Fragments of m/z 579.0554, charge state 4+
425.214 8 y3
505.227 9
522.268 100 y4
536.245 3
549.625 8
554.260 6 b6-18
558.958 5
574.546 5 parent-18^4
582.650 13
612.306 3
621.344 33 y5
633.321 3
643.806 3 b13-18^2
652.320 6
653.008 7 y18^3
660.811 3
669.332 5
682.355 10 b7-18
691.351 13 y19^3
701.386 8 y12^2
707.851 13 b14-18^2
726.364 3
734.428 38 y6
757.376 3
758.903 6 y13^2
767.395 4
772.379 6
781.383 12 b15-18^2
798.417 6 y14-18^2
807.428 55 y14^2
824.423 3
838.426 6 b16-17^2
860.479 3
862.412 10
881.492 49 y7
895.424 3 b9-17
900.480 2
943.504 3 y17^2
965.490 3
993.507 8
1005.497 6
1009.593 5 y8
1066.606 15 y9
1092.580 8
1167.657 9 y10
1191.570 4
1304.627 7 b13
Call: QLDASGKPDSFTGKFLVPSYR, 99%
Modifications: none
Calculated monoisotopic mass: 2312.1801 Da
Precursor error: +5.4 ppm
Share of listed intensity explained: 77%
Bonds covered: 14 of 20
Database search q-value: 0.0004
Protein: Oxygen-evolving enhancer protein 1-1, chloroplastic (PSBO1, P23321)
Residues: 217-237
Protein's organism: Arabidopsis thaliana
Measured neutral mass: 2312.192 Da

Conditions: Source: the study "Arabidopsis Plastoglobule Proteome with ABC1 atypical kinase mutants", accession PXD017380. This one is from Arabidopsis thaliana. Recorded for this sample: strain: Col-0; time: 2.5 weeks growth; medium: soil, 16 hour photoperiod. Enzyme used for proteolysis: trypsin. The instrument in this experiment was Q Exactive.